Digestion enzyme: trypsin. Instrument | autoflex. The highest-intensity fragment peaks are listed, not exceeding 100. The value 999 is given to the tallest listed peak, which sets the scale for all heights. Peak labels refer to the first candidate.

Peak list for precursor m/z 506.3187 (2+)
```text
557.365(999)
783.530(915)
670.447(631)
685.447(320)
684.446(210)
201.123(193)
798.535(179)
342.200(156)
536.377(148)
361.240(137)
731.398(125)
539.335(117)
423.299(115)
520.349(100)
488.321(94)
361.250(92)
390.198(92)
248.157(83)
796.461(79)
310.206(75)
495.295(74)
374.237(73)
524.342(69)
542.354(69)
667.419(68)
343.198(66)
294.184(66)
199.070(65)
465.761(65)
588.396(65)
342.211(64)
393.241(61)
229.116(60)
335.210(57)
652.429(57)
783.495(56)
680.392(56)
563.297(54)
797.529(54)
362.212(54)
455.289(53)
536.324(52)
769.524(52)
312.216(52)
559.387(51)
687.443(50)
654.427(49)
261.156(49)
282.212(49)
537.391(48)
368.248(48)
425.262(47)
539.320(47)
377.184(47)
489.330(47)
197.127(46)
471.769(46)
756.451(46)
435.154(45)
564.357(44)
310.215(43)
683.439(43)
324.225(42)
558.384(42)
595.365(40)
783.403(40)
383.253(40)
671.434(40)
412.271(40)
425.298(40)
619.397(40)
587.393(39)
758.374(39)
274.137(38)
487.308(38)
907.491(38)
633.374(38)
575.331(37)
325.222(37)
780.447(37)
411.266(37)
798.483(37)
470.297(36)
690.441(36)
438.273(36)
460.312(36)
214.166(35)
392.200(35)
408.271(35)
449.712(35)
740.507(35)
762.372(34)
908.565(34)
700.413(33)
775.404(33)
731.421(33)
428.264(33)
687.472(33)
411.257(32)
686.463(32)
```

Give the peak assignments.
m/z 201.123: a2
m/z 229.116: b2
m/z 248.157: y2
m/z 324.225: int LLP
m/z 342.200: b3
m/z 361.240: y3
m/z 411.257: int PVIT
m/z 455.289: b4
m/z 460.312: y4
m/z 557.365: y5
m/z 652.429: y6-H2O
m/z 670.447: y6
m/z 783.530: y7

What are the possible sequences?
DILLPVITK
Reliability: high, 99%

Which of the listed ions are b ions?
b2, b3 and b4.

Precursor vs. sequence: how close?
Error -14.6 ppm vs. calculated m/z 506.3261.